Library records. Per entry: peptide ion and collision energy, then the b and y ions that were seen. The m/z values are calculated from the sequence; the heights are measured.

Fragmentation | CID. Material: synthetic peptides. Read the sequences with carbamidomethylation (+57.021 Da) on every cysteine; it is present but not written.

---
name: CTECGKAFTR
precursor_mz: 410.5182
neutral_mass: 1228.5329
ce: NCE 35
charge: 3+
peakList:
- [175.119, 6.15, "y1"]
- [212.121, 3.80, "y3(2+)"]
- [247.640, 7.62, "y4(2+)"]
- [262.086, 13.04, "b2"]
- [276.167, 20.15, "y2"]
- [311.687, 9.48, "y5(2+)"]
- [340.198, 35.45, "y6(2+)"]
- [368.641, 15.31, "b6(2+)"]
- [391.128, 21.85, "b3"]
- [404.160, 31.57, "b7(2+)"]
- [420.213, 40.97, "y7(2+)"]
- [423.235, 32.67, "y3"]
- [484.735, 100.00, "y8(2+)"]
- [494.272, 52.98, "y4"]
- [528.218, 9.30, "b9(2+)"]
- [535.258, 63.53, "y9(2+)"]
- [551.159, 11.13, "b4"]
- [608.180, 6.30, "b5"]
- [622.367, 1.85, "y5"]
- [679.389, 3.29, "y6"]
- [736.275, 2.73, "b6"]
- [807.312, 0.34, "b7"]
- [839.419, 0.51, "y7"]
- [968.462, 0.14, "y8"]

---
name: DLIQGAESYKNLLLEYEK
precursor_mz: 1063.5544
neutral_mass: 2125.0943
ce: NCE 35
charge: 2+
peakList:
- [342.202, 1.45, "b3"]
- [439.219, 40.87, "y3"]
- [470.261, 4.81, "b4"]
- [527.282, 24.06, "b5"]
- [553.280, 5.46, "b10(2+)"]
- [568.261, 19.49, "y4"]
- [575.329, 12.61, "y9(2+)"]
- [598.320, 6.03, "b6"]
- [610.301, 7.30, "b11(2+)"]
- [681.345, 21.37, "y5"]
- [700.377, 5.45, "y11(2+)"]
- [723.385, 4.47, "b13(2+)"]
- [794.429, 23.30, "y6"]
- [800.417, 6.23, "y13(2+)"]
- [814.394, 16.88, "b8"]
- [828.928, 24.19, "y14(2+)"]
- [844.449, 16.66, "b15(2+)"]
- [892.957, 84.47, "y15(2+)"]
- [907.513, 33.74, "y7"]
- [925.980, 35.30, "b16(2+)"]
- [949.499, 49.73, "y16(2+)"]
- [977.457, 13.59, "b9"]
- [990.502, 42.77, "b17(2+)"]
- [1006.041, 100.00, "y17(2+)"]
- [1021.556, 61.82, "y8"]
- [1105.552, 13.20, "b10"]
- [1149.651, 22.97, "y9"]
- [1219.595, 10.54, "b11"]
- [1312.715, 18.19, "y10"]
- [1332.679, 21.55, "b12"]
- [1399.747, 45.95, "y11"]
- [1445.763, 24.73, "b13"]
- [1528.789, 25.83, "y12"]
- [1558.848, 14.61, "b14"]
- [1599.826, 23.22, "y13"]
- [1656.848, 22.35, "y14"]
- [1687.890, 32.30, "b15"]
- [1784.906, 5.96, "y15"]
- [1897.991, 3.45, "y16"]
- [1979.996, 3.74, "b17"]

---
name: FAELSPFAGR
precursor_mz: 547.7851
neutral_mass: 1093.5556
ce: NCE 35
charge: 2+
peakList:
- [175.119, 2.17, "y1"]
- [219.113, 24.73, "b2"]
- [232.140, 6.20, "y2"]
- [274.153, 4.93, "y5(2+)"]
- [303.178, 6.11, "y3"]
- [317.669, 2.05, "y6(2+)"]
- [348.155, 32.06, "b3"]
- [374.211, 1.17, "y7(2+)"]
- [438.732, 9.62, "y8(2+)"]
- [450.246, 5.31, "y4"]
- [461.239, 42.80, "b4"]
- [474.251, 2.16, "y9(2+)"]
- [634.331, 100.00, "y6"]
- [645.324, 1.39, "b6"]
- [747.415, 39.70, "y7"]
- [792.393, 1.36, "b7"]
- [863.430, 3.30, "b8"]
- [876.457, 39.58, "y8"]
- [920.451, 0.90, "b9"]
- [947.495, 3.03, "y9"]

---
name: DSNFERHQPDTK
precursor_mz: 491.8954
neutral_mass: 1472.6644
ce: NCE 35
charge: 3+
peakList:
- [147.113, 1.31, "y1"]
- [182.097, 0.05, "y3(2+)"]
- [203.066, 3.21, "b2"]
- [248.160, 43.68, "y2"]
- [294.653, 1.04, "y5(2+)"]
- [317.109, 2.04, "b3"]
- [363.182, 2.01, "y6(2+)"]
- [363.187, 2.01, "y3"]
- [375.164, 0.40, "b6(2+)"]
- [441.233, 12.95, "y7(2+)"]
- [443.694, 8.04, "b7(2+)"]
- [460.240, 24.41, "y4"]
- [464.178, 4.01, "b4"]
- [505.754, 12.54, "y8(2+)"]
- [507.723, 39.48, "b8(2+)"]
- [579.289, 23.78, "y9(2+)"]
- [588.299, 3.03, "y5"]
- [593.220, 2.96, "b5"]
- [613.763, 100.00, "b10(2+)"]
- [636.310, 37.01, "y10(2+)"]
- [664.287, 11.12, "b11(2+)"]
- [679.826, 3.55, "y11(2+)"]
- [725.358, 1.13, "y6"]
- [749.321, 1.87, "b6"]
- [881.459, 0.09, "y7"]
- [886.380, 6.06, "b7"]
- [1014.439, 1.26, "b8"]
- [1111.492, 0.03, "b9"]

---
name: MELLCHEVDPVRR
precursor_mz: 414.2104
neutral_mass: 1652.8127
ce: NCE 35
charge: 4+
peakList:
- [166.114, 0.15, "y2(2+)"]
- [175.119, 2.18, "y1"]
- [261.090, 12.73, "b2"]
- [264.174, 83.25, "y4(2+)"]
- [290.831, 0.17, "y7(3+)"]
- [321.688, 0.59, "y5(2+)"]
- [331.220, 0.83, "y2"]
- [336.518, 1.25, "y8(3+)"]
- [371.222, 4.31, "y6(2+)"]
- [374.174, 2.63, "b3"]
- [389.861, 4.65, "y9(3+)"]
- [392.678, 1.40, "b6(2+)"]
- [427.556, 8.06, "y10(3+)"]
- [430.288, 0.62, "y3"]
- [435.743, 2.80, "y7(2+)"]
- [457.199, 2.68, "b7(2+)"]
- [465.250, 100.00, "y11(3+)"]
- [487.258, 1.28, "b4"]
- [493.908, 0.81, "b12(3+)"]
- [504.273, 4.58, "y8(2+)"]
- [506.733, 0.65, "b8(2+)"]
- [508.265, 56.49, "y12(3+)"]
- [527.341, 1.40, "y4"]
- [564.247, 30.27, "b9(2+)"]
- [584.288, 8.75, "y9(2+)"]
- [612.773, 0.31, "b10(2+)"]
- [640.830, 5.65, "y10(2+)"]
- [642.368, 1.87, "y5"]
- [647.289, 0.25, "b5"]
- [662.307, 0.13, "b11(2+)"]
- [697.372, 0.20, "y11(2+)"]
- [740.358, 0.03, "b12(2+)"]
- [741.437, 0.12, "y6"]
- [784.348, 0.16, "b6"]
- [870.479, 0.16, "y7"]
- [913.391, 0.09, "b7"]
- [1007.538, 0.04, "y8"]
- [1012.459, 0.02, "b8"]

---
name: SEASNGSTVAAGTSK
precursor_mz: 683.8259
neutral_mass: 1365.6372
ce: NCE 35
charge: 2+
peakList:
- [217.082, 14.86, "b2"]
- [234.145, 7.42, "y2"]
- [288.119, 16.94, "b3"]
- [317.182, 0.39, "y7(2+)"]
- [335.193, 7.89, "y3"]
- [375.151, 10.11, "b4"]
- [392.214, 49.44, "y4"]
- [411.222, 0.25, "y9(2+)"]
- [463.251, 50.29, "y5"]
- [489.194, 11.74, "b5"]
- [496.754, 3.37, "y11(2+)"]
- [534.288, 100.00, "y6"]
- [540.270, 4.43, "y12(2+)"]
- [546.215, 8.04, "b6"]
- [575.789, 69.63, "y13(2+)"]
- [633.247, 42.58, "b7"]
- [633.357, 42.58, "y7"]
- [640.310, 1.86, "y14(2+)"]
- [734.295, 49.93, "b8"]
- [734.404, 49.93, "y8"]
- [821.436, 33.89, "y9"]
- [833.364, 18.20, "b9"]
- [878.458, 84.96, "y10"]
- [904.401, 14.98, "b10"]
- [975.438, 24.10, "b11"]
- [992.501, 46.41, "y11"]
- [1032.459, 3.66, "b12"]
- [1079.533, 46.02, "y12"]
- [1133.507, 14.84, "b13"]
- [1150.570, 33.03, "y13"]
- [1220.539, 2.04, "b14"]

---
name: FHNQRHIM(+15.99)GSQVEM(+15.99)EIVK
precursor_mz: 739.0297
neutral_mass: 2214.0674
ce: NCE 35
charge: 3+
peakList:
- [246.181, 5.52, "y2"]
- [264.122, 0.92, "b4(2+)"]
- [285.135, 25.59, "b2"]
- [318.175, 0.43, "y5(2+)"]
- [342.172, 4.75, "b5(2+)"]
- [359.265, 6.24, "y3"]
- [399.178, 8.22, "b3"]
- [410.702, 10.17, "b6(2+)"]
- [432.231, 3.94, "y7(2+)"]
- [467.244, 19.47, "b7(2+)"]
- [488.308, 8.25, "y4"]
- [496.260, 2.80, "y8(2+)"]
- [527.236, 9.33, "b4"]
- [540.761, 24.29, "b8(2+)"]
- [568.287, 2.04, "y10(2+)"]
- [569.272, 10.08, "b9(2+)"]
- [612.788, 9.74, "b10(2+)"]
- [635.343, 7.33, "y5"]
- [641.805, 8.41, "y11(2+)"]
- [676.817, 26.49, "b11(2+)"]
- [683.337, 11.60, "b5"]
- [698.347, 26.78, "y12(2+)"]
- [726.352, 26.27, "b12(2+)"]
- [764.386, 10.34, "y6"]
- [766.876, 10.45, "y13(2+)"]
- [790.873, 36.33, "b13(2+)"]
- [820.396, 20.75, "b6"]
- [844.927, 9.39, "y14(2+)"]
- [863.454, 18.71, "y7"]
- [864.391, 21.01, "b14(2+)"]
- [908.956, 14.82, "y15(2+)"]
- [965.977, 100.00, "y16(2+)"]
- [985.454, 42.85, "b16(2+)"]
- [991.513, 9.26, "y8"]
- [1034.988, 16.83, "b17(2+)"]
- [1078.545, 4.08, "y9"]
- [1080.516, 2.52, "b8"]
- [1135.566, 16.61, "y10"]
- [1137.537, 4.28, "b9"]
- [1282.602, 9.81, "y11"]
- [1352.628, 0.34, "b11"]
- [1395.686, 1.72, "y12"]
- [1451.696, 1.17, "b12"]